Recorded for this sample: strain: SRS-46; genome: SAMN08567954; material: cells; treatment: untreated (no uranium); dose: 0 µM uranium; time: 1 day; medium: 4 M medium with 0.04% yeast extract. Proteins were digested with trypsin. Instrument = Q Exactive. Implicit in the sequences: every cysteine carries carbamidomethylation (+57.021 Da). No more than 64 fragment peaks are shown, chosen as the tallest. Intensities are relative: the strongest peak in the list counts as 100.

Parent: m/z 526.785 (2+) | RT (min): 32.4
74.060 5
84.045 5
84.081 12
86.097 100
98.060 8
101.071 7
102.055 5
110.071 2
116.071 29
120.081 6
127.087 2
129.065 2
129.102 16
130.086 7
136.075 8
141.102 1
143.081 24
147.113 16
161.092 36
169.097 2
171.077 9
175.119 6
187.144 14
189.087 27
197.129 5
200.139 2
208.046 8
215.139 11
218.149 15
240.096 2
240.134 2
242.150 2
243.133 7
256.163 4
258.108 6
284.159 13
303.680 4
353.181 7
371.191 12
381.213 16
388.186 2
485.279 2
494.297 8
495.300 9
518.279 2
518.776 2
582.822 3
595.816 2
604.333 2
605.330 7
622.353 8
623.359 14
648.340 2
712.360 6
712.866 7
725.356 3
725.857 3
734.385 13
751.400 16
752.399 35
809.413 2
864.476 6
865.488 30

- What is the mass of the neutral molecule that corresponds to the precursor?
  1051.555 Da = 2 × (m/z − 1.00728).

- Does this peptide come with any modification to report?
  No, nothing to report.

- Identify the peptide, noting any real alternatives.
  STLEQLYAK (confidence 99%)

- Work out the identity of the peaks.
  y1 (147.11), y2 (218.15), y3 (381.21), y4 (494.30), y5 (622.35), y6 (751.40), y7 (864.48), b2 (189.09), y1-H2O (129.10), y1-NH3 (130.09), y2-H2O (200.14), y5-NH3 (605.33), b2-H2O (171.08), b3-H2O (284.16), a2 (161.09), int. TL-CO (187.14), int. TL-H2O (197.13), int. TL (215.14), int. EQ-H2O (240.10), int. QL (242.15), int. LE (243.13), int. EQ (258.11), int. LEQ-H2O (353.18), int. LEQ (371.19), immonium T (74.06), immonium E-H2O (84.05), immonium K-NH3 (84.08), immonium L/I (86.10), immonium Q (101.07), immonium E (102.06), immonium Y (136.08)

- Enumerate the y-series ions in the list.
  y1, y2, y3, y4, y5, y6 and y7.

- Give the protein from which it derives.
  Sulfurtransferase (WJ68_32940, A0ABD4EC19, Burkholderia ubonensis), residues 2 to 10 (shared; other genes: 4).

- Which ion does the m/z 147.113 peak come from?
  The peak at m/z 147.113 belongs to y1, i.e. the last residue (K), charge 1+.

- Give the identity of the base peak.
  m/z 86.097 is due to immonium L/I, that is, the immonium ion of leucine or isoleucine.